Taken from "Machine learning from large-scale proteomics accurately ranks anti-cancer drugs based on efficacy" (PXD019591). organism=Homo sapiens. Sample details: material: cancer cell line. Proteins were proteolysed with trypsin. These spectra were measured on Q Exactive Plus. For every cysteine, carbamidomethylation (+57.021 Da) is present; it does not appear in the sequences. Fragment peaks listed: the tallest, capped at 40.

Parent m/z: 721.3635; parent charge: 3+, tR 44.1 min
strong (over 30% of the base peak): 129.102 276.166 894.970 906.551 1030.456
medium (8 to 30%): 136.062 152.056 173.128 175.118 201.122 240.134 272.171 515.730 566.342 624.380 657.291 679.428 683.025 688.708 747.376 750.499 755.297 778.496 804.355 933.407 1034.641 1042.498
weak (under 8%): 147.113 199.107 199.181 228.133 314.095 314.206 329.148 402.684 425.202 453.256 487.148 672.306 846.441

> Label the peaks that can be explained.
ion	m/z
y1	175.12
int(VQ)	228.13
y2	276.17
y5(2+)	329.15
y6(2+)	402.68
b4-H3PO4	453.26
y8(2+)	515.73
b5-H3PO4	566.34
y5	657.29
b6-H3PO4	679.43
precursor-H3PO4(3+)	688.71
int(PEFHED)	755.30
b7-H3PO4	778.50
y6	804.36
b15-H3PO4(2+)	894.97
b8-H3PO4	906.55
y7	933.41
y8	1030.46
b9-H3PO4	1034.64

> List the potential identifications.
#1 NRLS(ph)LLVQKPEFHEDTR | confident